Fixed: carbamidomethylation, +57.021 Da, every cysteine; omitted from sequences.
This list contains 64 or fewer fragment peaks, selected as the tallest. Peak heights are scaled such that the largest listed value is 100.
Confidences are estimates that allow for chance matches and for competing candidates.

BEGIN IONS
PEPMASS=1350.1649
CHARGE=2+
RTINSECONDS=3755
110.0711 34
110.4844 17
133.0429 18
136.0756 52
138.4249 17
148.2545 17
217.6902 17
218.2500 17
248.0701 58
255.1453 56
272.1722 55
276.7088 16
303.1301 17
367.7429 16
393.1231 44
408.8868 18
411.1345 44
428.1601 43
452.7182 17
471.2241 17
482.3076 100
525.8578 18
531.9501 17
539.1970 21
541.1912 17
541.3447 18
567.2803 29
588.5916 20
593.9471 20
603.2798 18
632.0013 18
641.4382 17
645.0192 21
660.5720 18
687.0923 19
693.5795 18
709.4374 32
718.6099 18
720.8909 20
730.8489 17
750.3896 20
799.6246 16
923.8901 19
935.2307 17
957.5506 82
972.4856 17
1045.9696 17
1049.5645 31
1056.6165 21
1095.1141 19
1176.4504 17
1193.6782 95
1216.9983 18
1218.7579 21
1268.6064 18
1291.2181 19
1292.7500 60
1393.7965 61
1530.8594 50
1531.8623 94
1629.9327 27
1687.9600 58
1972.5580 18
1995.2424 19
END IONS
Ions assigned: [(110.0711, "H immonium"), (133.0429, "a1"), (136.0756, "Y immonium"), (248.0701, "b2"), (255.1453, "y2-NH3"), (272.1722, "y2"), (393.1231, "b3-H2O"), (411.1345, "b3"), (482.3076, "y4"), (539.1970, "b4"), (709.4374, "y7"), (957.5506, "y9"), (1056.6165, "y10"), (1193.6782, "y11"), (1292.7500, "y12"), (1393.7965, "y13"), (1530.8594, "y14"), (1629.9327, "y15")]
Ranking:
* CSYQPTM[+15.9949]EGVHTVHVTFAGVPIPR	0.99
Mods: oxidation on M7
Calculated monoisotopic mass: 2698.2996 Da
Intensity explained: 48%
Cleavages seen: 13 of 23
Measured neutral mass: 2698.315 Da
Order taken from the database: C1-S2, P5-G9, T16-F17, A18-V20, P21-I22, P23-R24

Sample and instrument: In terms of species, the sample is from Homo sapiens. Conditions of this sample: clinical group: histologically normal; time: adult; material: rectum; extract: basic reversed-phase peptide fractionation; method: basic reversed-phase fractionation, LTQ Orbitrap Elite; fraction: 23. Digestion enzyme: trypsin. For these spectra the fragmentation method was HCD.